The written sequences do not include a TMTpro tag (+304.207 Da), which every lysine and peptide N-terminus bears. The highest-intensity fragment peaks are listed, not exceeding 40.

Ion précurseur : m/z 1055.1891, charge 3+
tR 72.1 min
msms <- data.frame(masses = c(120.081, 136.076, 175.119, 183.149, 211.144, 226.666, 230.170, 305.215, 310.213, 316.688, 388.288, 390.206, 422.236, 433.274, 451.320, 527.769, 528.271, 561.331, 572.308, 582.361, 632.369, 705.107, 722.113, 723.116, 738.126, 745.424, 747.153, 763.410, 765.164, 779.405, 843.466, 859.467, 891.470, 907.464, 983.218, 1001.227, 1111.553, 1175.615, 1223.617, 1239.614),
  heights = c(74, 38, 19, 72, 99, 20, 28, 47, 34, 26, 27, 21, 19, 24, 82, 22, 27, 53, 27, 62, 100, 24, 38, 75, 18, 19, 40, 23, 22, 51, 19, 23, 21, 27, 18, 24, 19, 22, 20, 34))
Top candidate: GAQAM[+15.9949]QFGQPLVFDMAYENYMK
Reliability: very high
Also possible: none close
Formula: C130[13C]14H217N29[15N]4O40S3 | Monoisotopic mass: 3162.5474 Da | Mass error: -0.6 ppm | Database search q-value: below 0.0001 | From protein: tRNA methyltransferase 10 homolog C (TRMT10C, Q7L0Y3) | Location: 195-216
Explained peaks:
b(4): 632.369
internal-PL: 211.144
y(1): 451.320
immonium F: 120.081
internal-PL-CO: 183.149
y(2): 582.361
b(3): 561.331
b(5): 779.405
tag ion: 305.215
immonium Y: 136.076
internal-PLV: 310.213
b(9): 1239.614
internal-PLVFD: 572.308
b(6): 907.464
b(2): 433.274
y(4): 859.467
b(9)-CH4SO: 1175.615
y(3): 745.424
b(6)-CH4SO: 843.466
b(8): 1111.553

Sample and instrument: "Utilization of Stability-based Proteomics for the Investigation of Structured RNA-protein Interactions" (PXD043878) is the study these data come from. Sampled organism(s): Homo sapiens. Proteins were proteolysed with trypsin. Acquisition: HCD on Orbitrap Exploris 480.